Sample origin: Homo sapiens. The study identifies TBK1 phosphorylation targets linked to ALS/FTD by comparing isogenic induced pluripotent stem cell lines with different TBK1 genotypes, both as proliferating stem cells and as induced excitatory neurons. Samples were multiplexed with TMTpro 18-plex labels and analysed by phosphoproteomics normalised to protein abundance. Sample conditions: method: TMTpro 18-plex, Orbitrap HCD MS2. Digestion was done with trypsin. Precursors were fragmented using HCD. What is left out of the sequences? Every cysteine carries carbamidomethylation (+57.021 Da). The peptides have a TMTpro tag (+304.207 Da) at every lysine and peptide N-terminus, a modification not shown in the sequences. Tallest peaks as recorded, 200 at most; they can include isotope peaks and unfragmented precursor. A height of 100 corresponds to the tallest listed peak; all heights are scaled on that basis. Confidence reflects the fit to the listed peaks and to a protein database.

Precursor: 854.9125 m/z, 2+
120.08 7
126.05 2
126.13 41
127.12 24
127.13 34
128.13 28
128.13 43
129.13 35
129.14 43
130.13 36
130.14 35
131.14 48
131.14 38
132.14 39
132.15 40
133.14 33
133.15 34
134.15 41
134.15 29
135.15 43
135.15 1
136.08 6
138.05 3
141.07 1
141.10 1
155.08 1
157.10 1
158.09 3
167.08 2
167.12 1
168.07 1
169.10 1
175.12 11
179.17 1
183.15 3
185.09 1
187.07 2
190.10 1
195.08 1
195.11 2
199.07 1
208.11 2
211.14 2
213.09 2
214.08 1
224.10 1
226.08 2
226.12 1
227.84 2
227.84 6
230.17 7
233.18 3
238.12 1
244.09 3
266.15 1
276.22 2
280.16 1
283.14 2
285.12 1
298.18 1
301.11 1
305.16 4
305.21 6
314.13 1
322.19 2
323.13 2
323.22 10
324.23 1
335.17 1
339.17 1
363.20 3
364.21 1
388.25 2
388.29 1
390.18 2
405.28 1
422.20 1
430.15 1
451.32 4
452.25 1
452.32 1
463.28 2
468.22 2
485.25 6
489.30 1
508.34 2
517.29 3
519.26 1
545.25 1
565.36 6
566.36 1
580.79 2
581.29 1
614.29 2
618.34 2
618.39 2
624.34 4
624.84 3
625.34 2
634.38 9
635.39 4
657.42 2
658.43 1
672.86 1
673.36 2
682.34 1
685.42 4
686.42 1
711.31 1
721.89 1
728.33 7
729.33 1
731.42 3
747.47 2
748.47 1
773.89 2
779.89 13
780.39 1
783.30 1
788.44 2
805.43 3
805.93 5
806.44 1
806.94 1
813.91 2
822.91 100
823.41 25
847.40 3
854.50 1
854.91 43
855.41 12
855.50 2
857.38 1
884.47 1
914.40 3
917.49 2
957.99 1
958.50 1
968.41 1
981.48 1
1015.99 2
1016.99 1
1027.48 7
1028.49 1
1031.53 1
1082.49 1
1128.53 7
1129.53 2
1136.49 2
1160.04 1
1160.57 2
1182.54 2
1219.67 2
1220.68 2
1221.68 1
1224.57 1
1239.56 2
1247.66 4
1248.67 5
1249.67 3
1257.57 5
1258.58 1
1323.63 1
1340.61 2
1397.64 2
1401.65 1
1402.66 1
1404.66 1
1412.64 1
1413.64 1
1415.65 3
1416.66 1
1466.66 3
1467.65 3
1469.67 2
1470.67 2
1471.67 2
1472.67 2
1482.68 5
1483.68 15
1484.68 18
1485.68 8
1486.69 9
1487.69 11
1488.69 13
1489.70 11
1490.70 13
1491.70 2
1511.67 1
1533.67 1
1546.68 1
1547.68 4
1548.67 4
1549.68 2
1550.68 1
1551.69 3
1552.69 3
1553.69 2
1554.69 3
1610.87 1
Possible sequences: {"M(+15.99)ETLGENEYFR": "99%"}
Modified residues: oxidation on M1; Explained intensity: 71%; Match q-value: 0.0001
Ions assigned: 175.12: y1 +R; 322.19: y2 +F; 485.25: y3 +Y; 614.29: y4 +E; 728.33: y5 +N; 857.38: y6 +E; 914.40: y7 +G; 1027.48: y8 +L; 1128.53: y9 +T; 1257.57: y10 +E; 452.25: b1 +M(+15.99); 682.34: b3 +ET; 981.48: b6 +LGE; 1224.57: b8 +NE; 158.09: y1-NH3; 305.16: y2-NH3; 468.22: y3-NH3; 711.31: y5-NH3; 1239.56: y10-H2O; 517.29: b2-CH4SO; 618.34: b3-CH4SO; 731.42: b4-CH4SO; 788.44: b5-CH4SO; 917.49: b6-CH4SO; 1031.53: b7-CH4SO; 1160.57: b8-CH4SO; 1323.63: b9-CH4SO; 822.91: prec-CH4SO++; 854.91: prec++; 120.08: immonium F; 136.08: immonium Y; 305.21: intact tag; 126.13: tag reporter; 127.12: tag reporter; 127.13: tag reporter; 128.13: tag reporter; 128.13: tag reporter; 129.13: tag reporter; 129.14: tag reporter; 130.13: tag reporter; 130.14: tag reporter; 131.14: tag reporter; 131.14: tag reporter; 132.14: tag reporter; 132.15: tag reporter; 133.14: tag reporter; 133.15: tag reporter; 134.15: tag reporter; 134.15: tag reporter; 135.15: tag reporter; 135.15: tag reporter; 729.33: y5 13C; 823.41: prec-CH4SO++ 13C; 855.41: prec++ 13C; 1028.49: y8 13C; 1129.53: y9 13C; 1258.58: y10 13C